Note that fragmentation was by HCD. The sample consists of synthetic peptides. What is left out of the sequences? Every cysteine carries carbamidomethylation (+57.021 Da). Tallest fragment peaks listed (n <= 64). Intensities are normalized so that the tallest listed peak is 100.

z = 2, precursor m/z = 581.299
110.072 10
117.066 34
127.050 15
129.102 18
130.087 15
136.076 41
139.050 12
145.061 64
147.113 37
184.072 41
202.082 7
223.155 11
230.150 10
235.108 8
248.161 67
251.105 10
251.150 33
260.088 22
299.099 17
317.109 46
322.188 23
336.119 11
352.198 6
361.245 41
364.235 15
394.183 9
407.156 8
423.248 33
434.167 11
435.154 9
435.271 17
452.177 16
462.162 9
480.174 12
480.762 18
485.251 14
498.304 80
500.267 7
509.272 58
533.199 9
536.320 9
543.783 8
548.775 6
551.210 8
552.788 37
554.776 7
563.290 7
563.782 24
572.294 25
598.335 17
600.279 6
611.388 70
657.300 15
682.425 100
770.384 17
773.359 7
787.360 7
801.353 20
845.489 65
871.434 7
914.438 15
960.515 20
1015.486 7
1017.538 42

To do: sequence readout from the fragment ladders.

In neutral form, the 2+ precursor at m/z 581.299 has a mass of 1160.583 Da.

The y series is read from the C-terminus and starts from water plus a proton (19.018):
y1 147.113: +128.095 = K
y2 248.161: +101.048 = T
y3 361.245: +113.084 = L/I
y4 498.304: +137.059 = H
y5 611.388: +113.084 = L/I
y6 682.425: +71.037 = A
y7 845.489: +163.064 = Y
y8 960.515: +115.026 = D
y9 1017.538: +57.023 = G
Delta mass, final y ion to intact peptide (MH+): 144.05 = maybe G + S; order not shown

The b ladder begins at 1.007 (a proton) and is read from the N-terminus:
b2 145.061: +144.054 = maybe G + S; order not shown
b3 202.082: +57.021 = G
b4 317.109: +115.027 = D
b5 480.174: +163.065 = Y
b6 551.210: +71.036 = A
b8 801.353: +250.143 = maybe H + L/I; order not shown
b9 914.438: +113.085 = L/I
b10 1015.486: +101.048 = T
Subtract the last b ion from the whole peptide (MH+, less water): 128.09 = K

From these steps alone: {144.054}GDYALHLTK. Leu and Ile weigh the same, so both are written L.

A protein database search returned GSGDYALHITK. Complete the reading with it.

144.054 = GS (calculated 144.053)
The peptide's calculated mass is 1160.583 Da.

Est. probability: 99%
Identified fragments: 110.072 is immonium H | 117.066 is a2+ | 127.050 is b2-H2O+ | 129.102 is y1-H2O+ | 130.087 is y1-NH3+ | 136.076 is immonium Y | 145.061 is b2+ | 147.113 is y1+ | 184.072 is b3-H2O+ | 202.082 is b3+ | 223.155 is int(LH-CO) | 230.150 is y2-H2O+ | 235.108 is int(YA) | 248.161 is y2+ | 251.150 is int(LH) | 260.088 is int(SGD) | 299.099 is b4-H2O+ | 317.109 is b4+ | 322.188 is int(ALH) | 336.119 is int(GDY) | 352.198 is int(HIT) | 361.245 is y3+ | 364.235 is int(LHI) | 407.156 is int(GDYA) | 423.248 is y7++ | 435.271 is int(ALHI) | 452.177 is a5+ | 462.162 is b5-H2O+ | 480.174 is b5+ | 480.762 is y8++ | 485.251 is int(YALH) | 498.304 is y4+ | 500.267 is y9-H2O++ | 509.272 is y9++ | 533.199 is b6-H2O+ | 543.783 is y10-H2O++ | 551.210 is b6+ | 552.788 is y10++ | 572.294 is precursor-H2O++ | 611.388 is y5+ | 682.425 is y6+ | 773.359 is a8+ | 801.353 is b8+ | 845.489 is y7+ | 914.438 is b9+ | 960.515 is y8+ | 1015.486 is b10+ | 1017.538 is y9+